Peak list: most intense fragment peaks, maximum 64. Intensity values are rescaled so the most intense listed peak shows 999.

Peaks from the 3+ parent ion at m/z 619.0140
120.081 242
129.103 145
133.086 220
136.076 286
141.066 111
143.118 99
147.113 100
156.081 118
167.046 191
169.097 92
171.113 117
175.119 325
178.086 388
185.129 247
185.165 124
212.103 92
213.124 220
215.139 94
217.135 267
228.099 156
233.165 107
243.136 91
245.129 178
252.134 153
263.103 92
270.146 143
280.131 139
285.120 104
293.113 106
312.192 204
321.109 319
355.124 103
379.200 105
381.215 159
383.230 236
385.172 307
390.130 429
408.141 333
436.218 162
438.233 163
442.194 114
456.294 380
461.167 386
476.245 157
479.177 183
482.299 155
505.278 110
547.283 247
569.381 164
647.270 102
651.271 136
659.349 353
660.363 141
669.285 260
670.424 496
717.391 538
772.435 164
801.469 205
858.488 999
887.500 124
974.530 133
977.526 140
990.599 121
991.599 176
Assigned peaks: y1 at 175.119, y4 at 476.245, y5 at 547.283, y6 at 660.363, y7 at 717.391, y9 at 887.500, y10 at 974.530, y17^2+ at 772.435, b2 at 213.124, b3 at 312.192, b4 at 383.230, b5 at 482.299, a2 at 185.129
Sequences that fit: {"[Acetyl]-GLVAVITGGASGLGLATAER": "high, 85%", "something unlisted": "very low, 15%"}
Elemental formula: C80H139N23O27
Precursor mass error: -0.5 ppm
Bond coverage: 11 of 19
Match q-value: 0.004
Protein: 3-hydroxyacyl-CoA dehydrogenase type-2 (HSD17B10, Q99714)
Protein positions: 10-29
Protein's organism: Homo sapiens
Precursor neutral mass: 1854.020 Da

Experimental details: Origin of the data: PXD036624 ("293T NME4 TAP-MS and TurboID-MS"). The sample derives from Homo sapiens. Recorded for this sample: strain: HEK293T; material: cells; treatment: bait: NME4. The sample was digested using trypsin. Instrument: Q Exactive HF, HCD.